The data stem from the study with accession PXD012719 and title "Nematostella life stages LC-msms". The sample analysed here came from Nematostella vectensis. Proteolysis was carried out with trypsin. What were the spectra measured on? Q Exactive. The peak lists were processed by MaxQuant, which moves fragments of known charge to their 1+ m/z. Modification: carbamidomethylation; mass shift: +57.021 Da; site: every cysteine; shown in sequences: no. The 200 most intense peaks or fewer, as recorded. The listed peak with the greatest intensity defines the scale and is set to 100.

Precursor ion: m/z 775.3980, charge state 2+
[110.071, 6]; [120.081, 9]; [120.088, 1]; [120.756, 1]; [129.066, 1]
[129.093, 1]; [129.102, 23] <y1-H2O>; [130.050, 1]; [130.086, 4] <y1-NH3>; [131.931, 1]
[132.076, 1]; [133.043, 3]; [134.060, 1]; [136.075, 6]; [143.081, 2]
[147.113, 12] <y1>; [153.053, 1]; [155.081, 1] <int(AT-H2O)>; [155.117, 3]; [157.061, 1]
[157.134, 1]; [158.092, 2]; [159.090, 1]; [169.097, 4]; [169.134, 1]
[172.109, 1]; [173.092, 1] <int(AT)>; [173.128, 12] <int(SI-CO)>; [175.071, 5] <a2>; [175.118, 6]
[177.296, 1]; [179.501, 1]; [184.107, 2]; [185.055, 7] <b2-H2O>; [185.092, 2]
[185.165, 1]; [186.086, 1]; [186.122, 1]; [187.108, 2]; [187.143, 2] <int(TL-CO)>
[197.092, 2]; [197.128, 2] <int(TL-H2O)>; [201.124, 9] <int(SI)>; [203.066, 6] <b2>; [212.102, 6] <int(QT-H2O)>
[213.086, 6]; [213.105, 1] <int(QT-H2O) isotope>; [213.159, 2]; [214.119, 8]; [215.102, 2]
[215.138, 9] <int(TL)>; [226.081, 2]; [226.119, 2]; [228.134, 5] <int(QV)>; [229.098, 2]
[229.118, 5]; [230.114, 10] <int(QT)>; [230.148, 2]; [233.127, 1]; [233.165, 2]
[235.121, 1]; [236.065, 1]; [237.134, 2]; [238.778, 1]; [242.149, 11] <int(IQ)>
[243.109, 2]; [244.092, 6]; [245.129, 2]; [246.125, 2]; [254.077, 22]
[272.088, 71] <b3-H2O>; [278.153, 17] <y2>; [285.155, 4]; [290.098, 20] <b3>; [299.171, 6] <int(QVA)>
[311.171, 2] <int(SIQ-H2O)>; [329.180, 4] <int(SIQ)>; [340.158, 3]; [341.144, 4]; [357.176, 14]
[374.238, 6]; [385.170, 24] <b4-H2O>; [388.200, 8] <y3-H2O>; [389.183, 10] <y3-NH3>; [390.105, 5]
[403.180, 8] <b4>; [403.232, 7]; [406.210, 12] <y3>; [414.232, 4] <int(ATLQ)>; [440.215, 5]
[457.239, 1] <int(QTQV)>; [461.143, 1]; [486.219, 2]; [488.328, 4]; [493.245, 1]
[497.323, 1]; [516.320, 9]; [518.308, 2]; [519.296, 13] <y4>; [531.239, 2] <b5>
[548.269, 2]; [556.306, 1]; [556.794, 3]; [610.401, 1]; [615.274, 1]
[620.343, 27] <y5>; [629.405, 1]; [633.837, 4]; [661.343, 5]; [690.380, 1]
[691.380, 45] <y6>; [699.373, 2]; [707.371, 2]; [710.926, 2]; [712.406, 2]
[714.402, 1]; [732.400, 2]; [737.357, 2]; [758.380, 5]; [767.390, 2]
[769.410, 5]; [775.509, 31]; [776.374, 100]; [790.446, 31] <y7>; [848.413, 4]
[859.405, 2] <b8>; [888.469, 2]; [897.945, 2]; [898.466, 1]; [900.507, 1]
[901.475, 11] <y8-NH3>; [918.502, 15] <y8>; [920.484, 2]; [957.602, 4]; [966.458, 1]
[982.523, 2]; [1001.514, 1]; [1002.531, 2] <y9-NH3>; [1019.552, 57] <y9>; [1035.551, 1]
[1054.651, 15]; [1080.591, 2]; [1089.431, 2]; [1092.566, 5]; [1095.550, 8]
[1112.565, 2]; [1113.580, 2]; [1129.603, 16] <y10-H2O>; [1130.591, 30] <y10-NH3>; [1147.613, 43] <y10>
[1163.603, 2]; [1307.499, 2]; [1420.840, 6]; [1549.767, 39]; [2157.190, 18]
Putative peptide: DSSIQTQVATLQMK
Match confidence: confident
Molecular formula: C64H112N18O24S; Mass error: -0.2 ppm; Matched intensity: 55%; Backbone bonds with an ion: 12 of 13; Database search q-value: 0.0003; Taxon: Nematostella vectensis; Measured neutral mass: 1548.781 Da; Order not fixed by the main ion series: D1-S2